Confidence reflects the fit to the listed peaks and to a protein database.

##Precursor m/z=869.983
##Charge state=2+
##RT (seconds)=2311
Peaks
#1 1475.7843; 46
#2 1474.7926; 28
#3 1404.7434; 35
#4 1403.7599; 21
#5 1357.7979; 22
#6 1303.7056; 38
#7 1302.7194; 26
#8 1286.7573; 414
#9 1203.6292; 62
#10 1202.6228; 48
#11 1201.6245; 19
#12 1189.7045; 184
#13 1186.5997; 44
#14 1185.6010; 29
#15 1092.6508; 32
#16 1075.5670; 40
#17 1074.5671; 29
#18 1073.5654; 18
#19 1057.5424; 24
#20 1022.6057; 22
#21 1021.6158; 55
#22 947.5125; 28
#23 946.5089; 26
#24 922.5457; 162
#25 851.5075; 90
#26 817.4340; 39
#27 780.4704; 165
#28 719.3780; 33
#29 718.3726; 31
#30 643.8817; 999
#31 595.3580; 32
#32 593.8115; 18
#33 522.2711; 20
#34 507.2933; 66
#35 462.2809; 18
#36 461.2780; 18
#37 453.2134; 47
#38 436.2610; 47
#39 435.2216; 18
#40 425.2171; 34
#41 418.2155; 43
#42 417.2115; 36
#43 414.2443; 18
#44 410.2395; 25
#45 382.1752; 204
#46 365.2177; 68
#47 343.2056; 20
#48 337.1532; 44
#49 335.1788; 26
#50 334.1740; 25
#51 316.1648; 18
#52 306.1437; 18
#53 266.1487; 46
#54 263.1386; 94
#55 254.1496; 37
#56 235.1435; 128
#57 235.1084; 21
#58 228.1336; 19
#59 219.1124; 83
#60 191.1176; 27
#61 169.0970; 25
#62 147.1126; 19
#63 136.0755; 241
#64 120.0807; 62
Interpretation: YAFAPPAVAAPVVAAPAR
Estimated confidence: moderate, 75%
Also possible: n/a
Peaks accounted for: 343.2056 = y3, 414.2443 = y4, 780.4704 = y8, 851.5075 = y9, 922.5457 = y10, 1021.6158 = y11, 1092.6508 = y12, 1189.7045 = y13, 595.3580 = y13(2+), 1286.7573 = y14, 643.8817 = y14(2+), 1357.7979 = y15, 235.1084 = b2, 382.1752 = b3, 453.2134 = b4, 425.2171 = a4, 169.0970 = int(AP), 191.1176 = int(AF-CO), 219.1124 = int(AF), 266.1487 = int(APP), 316.1648 = int(FAP), 365.2177 = int(PPAV), 410.2395 = int(PAVAA), 507.2933 = int(PPAVAA), 120.0807 = Imm-F, 136.0755 = Imm-Y

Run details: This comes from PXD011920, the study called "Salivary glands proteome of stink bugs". The sample: material: salivary glands (mature females); extract: soluble protein, trypsin digest. The protein sample was treated with trypsin for digestion. Measured on Q Exactive Plus.